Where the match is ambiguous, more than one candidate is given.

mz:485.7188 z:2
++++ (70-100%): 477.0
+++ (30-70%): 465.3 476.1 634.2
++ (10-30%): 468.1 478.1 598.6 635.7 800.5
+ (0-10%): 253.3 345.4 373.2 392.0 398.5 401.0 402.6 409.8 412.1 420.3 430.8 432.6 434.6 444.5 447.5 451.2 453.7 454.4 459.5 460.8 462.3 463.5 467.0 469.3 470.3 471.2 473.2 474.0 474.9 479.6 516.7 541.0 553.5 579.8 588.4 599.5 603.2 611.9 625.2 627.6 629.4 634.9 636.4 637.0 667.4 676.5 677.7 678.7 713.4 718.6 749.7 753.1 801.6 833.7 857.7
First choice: LGSDFM[Oxidation]ER
Chance of being right: 98%
Modified residues: oxidation on M6; Chemical formula: C40H63N11O15S; Monoisotopic mass: 969.4226 Da; Intensity explained: 30%; Cleavages seen: 5 of 7; Organism: Selaginella moellendorffii; Order not fixed by the main ion series: S3-D4, E7-R8
Peak labels: y3 = 451.2; parent-H2O++ = 477.0; y4 = 598.6; y4 M+1 = 599.5; b6 = 667.4; y6 = 800.5; y6 M+1 = 801.6; y7 = 857.7

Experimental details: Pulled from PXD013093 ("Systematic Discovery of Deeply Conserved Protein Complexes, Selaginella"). Sample: Selaginella moellendorffii. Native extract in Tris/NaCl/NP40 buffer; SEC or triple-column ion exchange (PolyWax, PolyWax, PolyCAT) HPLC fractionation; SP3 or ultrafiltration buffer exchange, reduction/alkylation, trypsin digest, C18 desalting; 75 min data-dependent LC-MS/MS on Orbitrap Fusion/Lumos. Conditions of this sample: run type: fraction series; material: green tissue; extract: native protein extract, size exclusion chromatography; fraction: SEC fraction 30. The peptides result from digestion with trypsin. Tandem mass spectra were obtained on Orbitrap Fusion Lumos. Fragment m/z values are accurate only to about 0.5.